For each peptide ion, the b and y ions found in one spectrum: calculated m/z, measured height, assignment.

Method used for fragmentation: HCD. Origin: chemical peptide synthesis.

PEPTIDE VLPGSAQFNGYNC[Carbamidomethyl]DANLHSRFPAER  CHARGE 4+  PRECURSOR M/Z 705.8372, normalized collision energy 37
175.119=500 [y1],
213.160=222 [b2],
304.162=18 [y2],
333.842=15 [y8 3+],
375.199=18 [y3],
388.214=17 [y6 2+],
431.730=105 [y7 2+],
433.230=22 [y11 3+],
472.251=208 [y4],
500.260=181 [y8 2+],
524.916=37 [y13 3+],
556.802=158 [y9 2+],
613.823=274 [y10 2+],
619.320=198 [y5],
649.342=1000 [y11 2+],
706.855=622 [y12 2+],
786.870=509 [y13 2+],
843.892=432 [y14 2+],
925.424=122 [y15 2+],
953.934=398 [y16 2+]

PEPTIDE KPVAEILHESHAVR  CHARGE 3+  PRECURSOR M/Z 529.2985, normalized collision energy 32
175.119=488 [y1],
226.155=109 [b2],
345.224=84 [y3],
418.212=258 [y7 2+],
474.754=71 [y8 2+],
482.283=76 [y4],
531.296=84 [y9 2+],
569.315=328 [y5],
595.817=95 [y10 2+],
631.336=501 [y11 2+],
638.387=75 [b6],
680.870=423 [y12 2+],
698.358=404 [y6],
729.397=1000 [y13 2+],
751.471=130 [b7],
835.417=385 [y7],
948.501=297 [y8],
1061.585=92 [y9],
1190.628=62 [y10],
1261.665=50 [y11]

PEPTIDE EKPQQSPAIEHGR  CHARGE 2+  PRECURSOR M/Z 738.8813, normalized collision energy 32
175.119=22 [y1],
232.140=47 [y2],
258.145=13 [b2],
355.198=9 [b3],
369.199=130 [y3],
390.212=14 [y7 2+],
483.256=12 [b4],
497.757=12 [y9 2+],
498.242=103 [y4],
561.786=26 [y10 2+],
610.313=1000 [y11 2+],
611.315=42 [b5],
611.326=42 [y5],
674.360=78 [y12 2+],
682.363=21 [y6],
698.347=18 [b6],
779.416=409 [y7],
866.437=307 [b8],
866.448=307 [y8],
979.521=10 [b9],
994.506=299 [y9],
1122.565=67 [y10],
1219.618=282 [y11]

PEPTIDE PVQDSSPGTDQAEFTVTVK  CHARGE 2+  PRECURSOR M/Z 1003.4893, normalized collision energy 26
147.113=41 [y1],
197.128=73 [b2],
246.181=44 [y2],
325.187=245 [b3],
347.229=208 [y3],
440.214=283 [b4],
446.297=62 [y4],
527.246=182 [b5],
547.345=82 [y5],
614.278=490 [b6],
694.413=90 [y6],
696.854=140 [y13 2+],
711.331=32 [b7],
740.370=29 [y14 2+],
768.352=14 [b8],
823.456=54 [y7],
869.400=40 [b9],
894.493=60 [y8],
905.429=323 [y17 2+],
954.963=41 [y18 2+],
984.427=72 [b10],
1022.552=94 [y9],
1112.485=13 [b11],
1137.579=87 [y10],
1183.523=29 [b12],
1238.626=16 [y11],
1295.648=79 [y12],
1312.565=45 [b13],
1392.701=1000 [y13],
1459.634=29 [b14],
1479.733=164 [y14],
1566.765=86 [y15],
1659.750=28 [b16],
1681.792=56 [y16]

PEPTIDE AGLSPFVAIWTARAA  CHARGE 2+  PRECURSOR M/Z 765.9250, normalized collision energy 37
129.066=91 [b2],
242.150=291 [b3],
329.182=170 [b4],
388.230=103 [y4],
489.278=225 [y5],
675.357=639 [y6],
788.441=425 [y7],
859.478=1000 [y8],
958.547=516 [y9],
1105.615=246 [y10],
1202.668=804 [y11],
1289.700=104 [y12]

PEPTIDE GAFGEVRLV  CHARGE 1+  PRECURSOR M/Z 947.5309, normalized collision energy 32
231.170=50 [y2],
276.134=72 [b3],
333.156=112 [b4],
387.271=180 [y3],
462.198=292 [b5],
486.340=1000 [y4],
561.267=178 [b6],
615.382=20 [y5],
672.404=42 [y6],
717.368=663 [b7],
819.472=49 [y7],
830.452=184 [b8],
890.509=17 [y8]

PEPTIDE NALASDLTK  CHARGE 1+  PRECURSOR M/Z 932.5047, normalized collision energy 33
147.113=115 [y1],
186.087=423 [b2],
248.160=336 [y2],
299.171=1000 [b3],
361.245=348 [y3],
370.208=472 [b4],
457.241=80 [b5],
476.271=299 [y4],
563.304=575 [y5],
572.267=431 [b6],
634.341=526 [y6],
685.352=111 [b7],
747.425=251 [y7],
786.399=74 [b8],
818.462=98 [y8]

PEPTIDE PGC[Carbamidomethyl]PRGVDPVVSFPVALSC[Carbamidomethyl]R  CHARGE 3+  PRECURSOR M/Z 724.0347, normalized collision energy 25
155.081=14 [b2],
175.119=20 [y1],
315.112=17 [b3],
335.150=10 [y2],
401.716=425 [y7 2+],
420.195=100 [b8 2+],
422.182=54 [y3],
468.721=76 [b9 2+],
475.250=98 [y8 2+],
518.256=358 [b10 2+],
518.766=164 [y9 2+],
535.266=66 [y4],
567.790=230 [b11 2+],
568.300=103 [y10 2+],
606.303=113 [y5],
611.306=241 [b12 2+],
666.361=44 [y12 2+],
684.840=55 [b13 2+],
705.371=91 [y6],
723.874=504 [y13 2+],
733.366=28 [b14 2+],
782.901=19 [b15 2+],
802.424=1000 [y7],
818.419=20 [b16 2+],
839.383=159 [b8],
928.496=23 [y17 2+],
936.436=25 [b9],
949.492=91 [y8],
1035.504=112 [b10],
1036.524=247 [y9],
1134.572=51 [b11],
1135.593=120 [y10],
1221.604=40 [b12],
1331.714=19 [y12],
1368.673=104 [b13]

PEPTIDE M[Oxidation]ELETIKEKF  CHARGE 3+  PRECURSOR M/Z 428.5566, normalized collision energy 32
166.086=965 [y1],
276.163=170 [y4 2+],
277.085=96 [b2],
294.181=350 [y2],
383.229=225 [y6 2+],
390.169=165 [b3],
423.224=374 [y3],
447.750=246 [y7 2+],
504.292=177 [y8 2+],
551.319=1000 [y4],
664.403=224 [y5],
765.451=366 [y6],
894.493=103 [y7]

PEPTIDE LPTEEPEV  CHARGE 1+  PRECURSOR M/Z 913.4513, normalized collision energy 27
211.144=45 [b2],
247.129=26 [y2],
312.192=54 [b3],
344.182=440 [y3],
441.234=148 [b4],
473.224=62 [y4],
570.277=1000 [b5],
667.330=80 [b6],
796.372=127 [b7],
800.367=113 [y7]

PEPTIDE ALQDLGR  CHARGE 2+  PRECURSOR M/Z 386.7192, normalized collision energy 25
175.119=22 [y1],
185.128=241 [b2],
230.629=1 [y4 2+],
232.140=122 [y2],
294.659=124 [y5 2+],
313.187=28 [b3],
345.224=190 [y3],
351.201=117 [y6 2+],
428.214=12 [b4],
460.251=394 [y4],
541.298=1 [b5],
588.310=1000 [y5],
701.394=22 [y6]

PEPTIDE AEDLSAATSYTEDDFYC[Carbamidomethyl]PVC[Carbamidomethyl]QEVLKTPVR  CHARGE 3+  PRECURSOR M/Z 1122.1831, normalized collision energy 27
201.087=247 [b2],
316.114=1000 [b3],
371.240=299 [y3],
429.198=166 [b4],
472.288=292 [y4],
516.230=157 [b5],
587.267=234 [b6],
600.383=129 [y5],
658.304=165 [b7],
713.398=309 [y12 2+],
759.352=141 [b8],
793.413=113 [y13 2+],
948.479=182 [y15 2+],
1005.992=158 [y16 2+],
1063.506=113 [y17 2+],
1128.027=210 [y18 2+],
1178.551=339 [y19 2+],
1260.083=341 [y20 2+],
1303.599=412 [y21 2+],
1354.123=482 [y22 2+],
1389.641=447 [y23 2+],
1425.160=254 [y24 2+],
1468.676=428 [y25 2+],
1585.819=168 [y13]